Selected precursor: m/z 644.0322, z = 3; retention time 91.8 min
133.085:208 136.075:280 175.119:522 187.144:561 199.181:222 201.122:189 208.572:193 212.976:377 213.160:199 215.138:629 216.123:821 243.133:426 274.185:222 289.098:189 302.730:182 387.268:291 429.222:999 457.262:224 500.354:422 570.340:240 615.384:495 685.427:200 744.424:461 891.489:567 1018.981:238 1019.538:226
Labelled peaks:
ion	m/z
y1	175.12
y2	274.19
y3	387.27
y4	500.35
y5	615.38
y6	744.42
y7	891.49
y8	1019.54
b2	215.14
b4	457.26
b5	570.34
a2	187.14
int LV	213.16
int LE	243.13
ID: TLLELVIEQFEDLLVR [almost certain, 99%]
Calculated mass: 1929.0823 Da; Bonds covered: 11 of 15; Species: Bos taurus; Order not shown by the fragments: T1-L2, L3-E4, V6-E8

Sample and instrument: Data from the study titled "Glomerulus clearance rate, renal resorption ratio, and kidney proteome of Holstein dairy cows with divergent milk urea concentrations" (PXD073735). Organism of origin: Bos taurus. Conditions of this sample: strain: German Holstein; material: kidney cortex and medulla; medium: total mixed ration, 15% crude protein. Proteins were cut into peptides with trypsin. Mass spectrometer: Q Exactive HF.